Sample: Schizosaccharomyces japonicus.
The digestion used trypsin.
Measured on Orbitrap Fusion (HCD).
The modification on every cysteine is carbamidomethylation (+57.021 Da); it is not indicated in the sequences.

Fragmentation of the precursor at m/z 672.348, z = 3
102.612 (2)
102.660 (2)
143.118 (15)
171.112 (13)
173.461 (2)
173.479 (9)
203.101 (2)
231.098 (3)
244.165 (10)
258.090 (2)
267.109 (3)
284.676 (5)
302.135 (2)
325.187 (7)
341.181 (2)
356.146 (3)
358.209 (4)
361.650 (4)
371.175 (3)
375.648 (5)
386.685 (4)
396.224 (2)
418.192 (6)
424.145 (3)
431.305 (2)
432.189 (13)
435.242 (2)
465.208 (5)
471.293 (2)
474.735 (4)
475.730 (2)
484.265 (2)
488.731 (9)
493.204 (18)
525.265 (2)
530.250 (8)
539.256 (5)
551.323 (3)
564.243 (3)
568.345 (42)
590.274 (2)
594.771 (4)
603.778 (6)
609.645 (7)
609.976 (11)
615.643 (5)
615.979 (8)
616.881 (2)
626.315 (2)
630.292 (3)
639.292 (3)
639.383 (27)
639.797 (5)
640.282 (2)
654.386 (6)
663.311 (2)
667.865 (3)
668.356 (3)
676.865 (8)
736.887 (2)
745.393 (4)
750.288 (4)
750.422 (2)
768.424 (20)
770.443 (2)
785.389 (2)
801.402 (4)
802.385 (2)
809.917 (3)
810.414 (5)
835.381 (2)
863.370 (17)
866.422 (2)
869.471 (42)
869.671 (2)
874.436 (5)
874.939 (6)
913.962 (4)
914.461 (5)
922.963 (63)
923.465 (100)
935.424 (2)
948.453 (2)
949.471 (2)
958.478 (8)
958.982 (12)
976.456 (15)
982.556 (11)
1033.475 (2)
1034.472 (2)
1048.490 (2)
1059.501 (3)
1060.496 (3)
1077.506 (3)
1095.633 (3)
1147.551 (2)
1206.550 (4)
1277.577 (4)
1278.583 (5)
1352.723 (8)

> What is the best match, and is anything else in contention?
VAPEEHPCLLTEAPLNPK - high, 99%

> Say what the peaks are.
mz,ion
244.165,y2
358.209,y3
471.293,y4
568.345,y5
284.676,y5^2+
639.383,y6
768.424,y7
869.471,y8
435.242,y8^2+
982.556,y9
1095.633,y10
1352.723,y12
676.865,y12^2+
745.393,y13^2+
809.917,y14^2+
874.436,y15^2+
922.963,y16^2+
615.643,y16^3+
958.478,y17^2+
171.112,b2
663.311,b6
1033.475,b9
341.181,y3-NH3
551.323,y5-NH3
667.865,y12-H2O^2+
668.356,y12-NH3^2+
736.887,y13-NH3^2+
801.402,y14-NH3^2+
913.962,y16-H2O^2+
949.471,y17-H2O^2+
143.118,a2
203.101,internal TE-CO
231.098,internal TE
258.090,internal PC
267.109,internal EH
302.135,internal TEA
325.187,internal PLN
356.146,internal PEE
371.175,internal PCL
396.224,internal APLN
493.204,internal PEEH
750.288,internal PEEHPC
615.979,y16^3+ isotope
810.414,y14^2+ isotope
874.939,y15^2+ isotope
914.461,y16-H2O^2+ isotope
923.465,y16^2+ isotope
958.982,y17^2+ isotope
1034.472,b9 isotope